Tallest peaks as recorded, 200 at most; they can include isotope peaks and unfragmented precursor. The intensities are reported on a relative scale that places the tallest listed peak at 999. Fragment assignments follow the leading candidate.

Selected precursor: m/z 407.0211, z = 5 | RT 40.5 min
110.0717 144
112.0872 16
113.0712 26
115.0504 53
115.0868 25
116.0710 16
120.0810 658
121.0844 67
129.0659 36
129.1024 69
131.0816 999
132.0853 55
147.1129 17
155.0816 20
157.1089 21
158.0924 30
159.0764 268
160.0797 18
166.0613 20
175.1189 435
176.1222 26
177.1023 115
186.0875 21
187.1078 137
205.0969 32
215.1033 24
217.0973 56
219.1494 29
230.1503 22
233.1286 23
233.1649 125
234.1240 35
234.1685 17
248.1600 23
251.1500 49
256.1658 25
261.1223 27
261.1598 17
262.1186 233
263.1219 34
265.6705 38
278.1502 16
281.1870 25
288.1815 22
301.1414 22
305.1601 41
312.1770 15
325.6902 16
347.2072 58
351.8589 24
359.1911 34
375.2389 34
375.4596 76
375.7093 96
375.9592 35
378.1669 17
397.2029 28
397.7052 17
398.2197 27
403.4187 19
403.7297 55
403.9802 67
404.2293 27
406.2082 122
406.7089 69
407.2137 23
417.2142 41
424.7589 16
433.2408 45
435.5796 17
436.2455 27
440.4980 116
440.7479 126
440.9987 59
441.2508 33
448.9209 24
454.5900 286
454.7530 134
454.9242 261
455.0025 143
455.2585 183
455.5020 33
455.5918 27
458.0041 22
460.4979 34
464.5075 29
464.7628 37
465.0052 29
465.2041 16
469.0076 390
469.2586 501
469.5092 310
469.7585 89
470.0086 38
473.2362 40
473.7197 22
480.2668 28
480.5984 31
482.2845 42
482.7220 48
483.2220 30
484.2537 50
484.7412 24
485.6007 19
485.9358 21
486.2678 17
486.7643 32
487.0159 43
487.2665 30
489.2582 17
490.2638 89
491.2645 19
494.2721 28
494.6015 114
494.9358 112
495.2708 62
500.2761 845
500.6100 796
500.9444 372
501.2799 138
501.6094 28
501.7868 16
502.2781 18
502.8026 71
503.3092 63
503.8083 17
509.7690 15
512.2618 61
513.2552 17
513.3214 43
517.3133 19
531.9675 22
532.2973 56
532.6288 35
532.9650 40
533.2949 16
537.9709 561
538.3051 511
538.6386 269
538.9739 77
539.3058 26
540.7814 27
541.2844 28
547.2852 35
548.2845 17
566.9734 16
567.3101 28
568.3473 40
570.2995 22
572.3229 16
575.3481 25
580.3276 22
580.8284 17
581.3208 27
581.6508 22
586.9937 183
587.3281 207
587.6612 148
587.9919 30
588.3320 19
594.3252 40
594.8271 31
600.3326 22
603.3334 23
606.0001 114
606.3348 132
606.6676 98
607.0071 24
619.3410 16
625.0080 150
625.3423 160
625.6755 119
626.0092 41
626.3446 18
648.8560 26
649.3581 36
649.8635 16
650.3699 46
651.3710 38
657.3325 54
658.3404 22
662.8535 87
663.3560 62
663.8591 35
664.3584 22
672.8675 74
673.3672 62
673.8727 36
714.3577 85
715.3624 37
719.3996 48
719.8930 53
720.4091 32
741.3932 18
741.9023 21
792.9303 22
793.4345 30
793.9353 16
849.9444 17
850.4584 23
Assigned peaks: y1 +R 175.1189; y2 +H 312.1770; y4 +AV 482.2845; y10^3 435.5796; y11^3 +G 454.5900; y12^3 +H 500.2761; y13^3 +I 537.9709; y14^3 +F 586.9937; y15^3 +G 606.0001; y16^3 +G 625.0080; b2 +SA 159.0764; y1-H2O 157.1089; y1-NH3 158.0924; y11-NH3^2 672.8675; y12-NH3^2 741.3932; a2 131.0816; precursor-H2O^5 403.4187; int(GG) 115.0504; int(AG) 129.0659; int(GF-CO) 177.1023; int(AGG) 186.0875; int(GF) 205.0969; int(FI-CO) 233.1649; int(IH) 251.1500; int(FI) 261.1598; int(GGF) 262.1186; int(FIH) 398.2197; imm(H) 110.0717; imm(R-NH3) 112.0872; imm(F) 120.0810; imm(F) iso1 121.0844; a2 iso1 132.0853; b2 iso1 160.0797; y1 iso1 176.1222; int(FI-CO) iso1 234.1685; int(GGF) iso1 263.1219; y11^3 iso1 454.9242; y11^3 iso2 455.2585; y11^3 iso3 455.5918; y12^3 iso1 500.6100; y12^3 iso2 500.9444; y12^3 iso3 501.2799; y13^3 iso1 538.3051; y13^3 iso2 538.6386; y13^3 iso3 538.9739; y14^3 iso1 587.3281; y14^3 iso2 587.6612; y14^3 iso3 587.9919; y15^3 iso1 606.3348; y15^3 iso2 606.6676; y15^3 iso3 607.0071; y16^3 iso1 625.3423; y16^3 iso2 625.6755; y16^3 iso3 626.0092; y11-NH3^2 iso1 673.3672; y11-NH3^2 iso2 673.8727
Top candidate: SAGGFIHGFRYTVRAVHR
Reliability: 90%
Not ruled out: none
Modifications: none | Elemental formula: C92H139N31O22 | Theoretical neutral mass: 2030.0711 Da | Explained intensity: 59% | Bond coverage: 10 of 17 | From protein: FAD-dependent oxidoreductase domain-containing protein 2 (FOXRED2, Q8IWF2) | Protein positions: 394-411 | Taxon: Homo sapiens | Neutral mass: 2030.069 Da

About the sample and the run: The specimen is from Homo sapiens. Proteins were cut into peptides with trypsin. Fragmented using HCD.